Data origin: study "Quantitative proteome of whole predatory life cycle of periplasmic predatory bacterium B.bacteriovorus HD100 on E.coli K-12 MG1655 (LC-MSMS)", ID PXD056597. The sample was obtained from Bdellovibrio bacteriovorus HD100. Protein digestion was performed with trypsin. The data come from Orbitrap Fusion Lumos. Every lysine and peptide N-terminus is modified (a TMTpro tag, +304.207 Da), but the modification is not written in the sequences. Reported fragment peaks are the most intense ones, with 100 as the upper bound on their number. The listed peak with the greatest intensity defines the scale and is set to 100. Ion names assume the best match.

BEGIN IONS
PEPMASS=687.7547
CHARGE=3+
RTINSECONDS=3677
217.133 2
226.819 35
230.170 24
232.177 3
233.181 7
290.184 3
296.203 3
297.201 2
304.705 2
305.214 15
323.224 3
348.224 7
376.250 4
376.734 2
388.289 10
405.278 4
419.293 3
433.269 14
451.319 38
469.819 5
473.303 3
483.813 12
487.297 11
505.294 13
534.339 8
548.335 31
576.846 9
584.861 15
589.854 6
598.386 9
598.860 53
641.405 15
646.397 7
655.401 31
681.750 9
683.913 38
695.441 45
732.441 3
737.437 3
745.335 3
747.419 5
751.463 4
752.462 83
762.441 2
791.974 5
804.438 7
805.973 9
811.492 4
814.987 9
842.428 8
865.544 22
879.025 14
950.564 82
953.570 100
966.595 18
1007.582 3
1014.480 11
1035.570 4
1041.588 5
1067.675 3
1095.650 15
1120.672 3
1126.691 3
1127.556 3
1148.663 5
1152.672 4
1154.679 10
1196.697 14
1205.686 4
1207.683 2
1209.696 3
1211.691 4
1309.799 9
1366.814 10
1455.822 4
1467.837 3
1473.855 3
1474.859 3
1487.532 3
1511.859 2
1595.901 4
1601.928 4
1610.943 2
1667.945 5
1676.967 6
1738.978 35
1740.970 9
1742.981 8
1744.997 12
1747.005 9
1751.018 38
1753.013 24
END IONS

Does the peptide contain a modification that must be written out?
No, there is none to report.

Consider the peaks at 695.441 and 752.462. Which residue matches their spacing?
For a gap of 57.021, the match is glycine (G), with residue mass 57.021.

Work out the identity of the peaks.
whole tag 305.21
y3^2 348.22
y4^2 376.73
a1 405.28
b1 433.27
y1 451.32
b3^2 483.81
b4^2 548.34
b5-H2O^2 589.85
y2 598.39
b5^2 598.86
b6-H2O^2 646.40
b6^2 655.40
p-H2O^3 681.75
b7^2 683.91
y3 695.44
b8^2 732.44
y4 752.46
b9^2 805.97
y9^2 814.99
y5 865.54
y6 966.60
a4 1067.68
b4 1095.65
b5 1196.70
b6 1309.80
b7 1366.81
b9 1610.94

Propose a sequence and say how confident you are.
QKTETLGPFK
Probability: 0.99
Further peaks fit a co-eluting peptide: AEIEGEIGDSHMGLAAR, charge 3, m/z 687.35; its peaks: y5 487.30, b2 505.29, b4 747.42, b5 804.44, y8 842.43, y10 1014.48, y11 1127.56